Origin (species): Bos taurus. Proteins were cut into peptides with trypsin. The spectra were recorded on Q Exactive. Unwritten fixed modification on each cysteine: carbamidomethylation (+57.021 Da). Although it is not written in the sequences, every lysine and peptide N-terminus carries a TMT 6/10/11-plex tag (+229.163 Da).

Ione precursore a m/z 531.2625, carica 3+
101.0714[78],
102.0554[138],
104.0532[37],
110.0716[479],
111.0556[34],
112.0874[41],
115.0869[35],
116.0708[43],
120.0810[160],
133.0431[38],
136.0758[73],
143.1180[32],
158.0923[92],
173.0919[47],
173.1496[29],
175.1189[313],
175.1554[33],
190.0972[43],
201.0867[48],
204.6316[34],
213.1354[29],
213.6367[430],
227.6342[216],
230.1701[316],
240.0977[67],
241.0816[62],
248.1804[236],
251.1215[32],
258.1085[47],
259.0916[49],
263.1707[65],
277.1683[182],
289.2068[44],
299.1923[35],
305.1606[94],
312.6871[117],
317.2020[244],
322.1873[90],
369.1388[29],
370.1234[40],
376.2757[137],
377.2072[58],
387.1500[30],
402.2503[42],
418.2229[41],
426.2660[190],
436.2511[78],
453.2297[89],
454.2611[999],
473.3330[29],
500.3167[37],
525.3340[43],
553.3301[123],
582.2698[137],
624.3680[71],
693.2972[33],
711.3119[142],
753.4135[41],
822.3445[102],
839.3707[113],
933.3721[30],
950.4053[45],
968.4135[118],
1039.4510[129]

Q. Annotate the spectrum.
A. imm. Q = 101.07, imm. E = 102.06, imm. M = 104.05, imm. H = 110.07, imm. R-NH3 = 112.09, imm. F = 120.08, y1-NH3 = 158.09, int AE-CO = 173.09, y1 = 175.12, int AE = 201.09, b2++ = 227.63, intact tag = 230.17, int EQ-H2O = 240.10, int EE-H2O = 241.08, int EQ = 258.11, int EE = 259.09, b3++ = 277.17, a1 = 289.21, y2-NH3 = 305.16, b4++ = 312.69, b1 = 317.20, y2 = 322.19, int EQE-H2O = 369.14, b5++ = 377.21, int EQE = 387.15, a2 = 426.27, b2-H2O = 436.25, y3 = 453.23, b2 = 454.26, a3 = 525.33, b3 = 553.33, y4 = 582.27, b4 = 624.37, y5-H2O = 693.30, y5 = 711.31, b5 = 753.41, y6-NH3 = 822.34, y6 = 839.37, y7-H2O = 950.41, y7 = 968.41, y8 = 1039.45

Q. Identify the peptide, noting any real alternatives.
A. SHVAEQEEMFR
Chance of being right: 99%